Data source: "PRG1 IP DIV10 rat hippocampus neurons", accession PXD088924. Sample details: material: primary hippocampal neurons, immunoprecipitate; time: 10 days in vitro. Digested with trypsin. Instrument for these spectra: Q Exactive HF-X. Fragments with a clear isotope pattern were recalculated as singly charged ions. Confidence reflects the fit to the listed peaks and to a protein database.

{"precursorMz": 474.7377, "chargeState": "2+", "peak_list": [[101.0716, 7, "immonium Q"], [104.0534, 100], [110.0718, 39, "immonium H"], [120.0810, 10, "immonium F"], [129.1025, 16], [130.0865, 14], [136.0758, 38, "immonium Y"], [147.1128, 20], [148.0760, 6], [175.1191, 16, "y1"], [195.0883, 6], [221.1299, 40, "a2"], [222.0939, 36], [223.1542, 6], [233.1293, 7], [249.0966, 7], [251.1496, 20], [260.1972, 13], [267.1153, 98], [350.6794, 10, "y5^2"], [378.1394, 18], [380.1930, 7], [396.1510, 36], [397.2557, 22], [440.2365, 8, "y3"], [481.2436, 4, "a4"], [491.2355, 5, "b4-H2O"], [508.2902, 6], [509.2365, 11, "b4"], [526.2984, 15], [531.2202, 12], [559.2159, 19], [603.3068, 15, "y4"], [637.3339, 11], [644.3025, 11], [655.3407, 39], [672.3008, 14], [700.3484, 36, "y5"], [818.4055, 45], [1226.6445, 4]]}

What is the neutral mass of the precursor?
M = (m/z − 1.00728) × 2 = 947.461 Da.

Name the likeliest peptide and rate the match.
TFPYQHR
Estimated probability: 95%